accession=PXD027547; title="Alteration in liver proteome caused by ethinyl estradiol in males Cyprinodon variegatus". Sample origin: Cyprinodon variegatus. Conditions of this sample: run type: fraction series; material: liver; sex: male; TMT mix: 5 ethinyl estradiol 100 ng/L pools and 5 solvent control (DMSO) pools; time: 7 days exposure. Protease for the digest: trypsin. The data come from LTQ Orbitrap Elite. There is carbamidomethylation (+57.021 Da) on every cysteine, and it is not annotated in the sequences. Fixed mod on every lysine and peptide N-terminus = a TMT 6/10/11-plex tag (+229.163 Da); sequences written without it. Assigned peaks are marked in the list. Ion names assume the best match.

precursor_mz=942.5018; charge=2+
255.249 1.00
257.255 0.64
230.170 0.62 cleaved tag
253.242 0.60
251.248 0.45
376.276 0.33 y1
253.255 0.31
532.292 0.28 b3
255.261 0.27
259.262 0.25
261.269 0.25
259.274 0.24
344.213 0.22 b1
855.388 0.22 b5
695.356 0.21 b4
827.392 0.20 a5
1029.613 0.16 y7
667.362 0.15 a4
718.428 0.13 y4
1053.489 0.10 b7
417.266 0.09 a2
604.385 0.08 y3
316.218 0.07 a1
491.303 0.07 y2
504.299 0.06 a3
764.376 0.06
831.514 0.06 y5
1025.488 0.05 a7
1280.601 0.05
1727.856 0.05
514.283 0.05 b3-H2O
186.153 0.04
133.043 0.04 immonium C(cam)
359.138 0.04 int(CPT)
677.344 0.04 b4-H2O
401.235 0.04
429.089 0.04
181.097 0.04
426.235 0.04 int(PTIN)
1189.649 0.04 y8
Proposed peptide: NTSYCPTINLDK (0.99)
Formula: C76[13C]8H136N18[15N]2O26S
Error: +1.4 ppm
Intensity explained: 44%
Organism: Cyprinodon variegatus